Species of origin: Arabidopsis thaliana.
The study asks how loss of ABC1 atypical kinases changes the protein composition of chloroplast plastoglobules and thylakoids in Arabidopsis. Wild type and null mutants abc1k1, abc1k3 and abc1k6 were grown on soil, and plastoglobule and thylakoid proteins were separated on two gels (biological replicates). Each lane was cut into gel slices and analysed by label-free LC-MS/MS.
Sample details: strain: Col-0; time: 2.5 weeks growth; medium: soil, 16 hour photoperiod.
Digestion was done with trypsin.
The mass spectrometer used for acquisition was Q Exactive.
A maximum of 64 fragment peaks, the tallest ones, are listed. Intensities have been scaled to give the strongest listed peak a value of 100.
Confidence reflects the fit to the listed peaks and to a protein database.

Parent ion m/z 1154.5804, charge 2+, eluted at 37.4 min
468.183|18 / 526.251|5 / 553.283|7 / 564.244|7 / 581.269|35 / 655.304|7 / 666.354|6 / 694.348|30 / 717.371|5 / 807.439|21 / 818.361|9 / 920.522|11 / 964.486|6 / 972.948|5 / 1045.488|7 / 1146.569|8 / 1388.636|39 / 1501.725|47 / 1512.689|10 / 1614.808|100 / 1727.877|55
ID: SHDQLILLNTQNLYEDYTK
Estimated confidence: 0.99
PTMs: none; Error: +3.4 ppm; Matched intensity: 91%; Bonds covered: 9 of 18; Observed mass: 2307.146 Da
Matched peaks:
1614.808 y13
1727.877 y14
1501.725 y12
1388.636 y11
581.269 b5
694.348 b6
807.439 b7
468.183 b4
920.522 b8
818.361 y6
1045.488 y8
655.304 y5
564.244 b5-NH3
666.354 a6
526.251 y4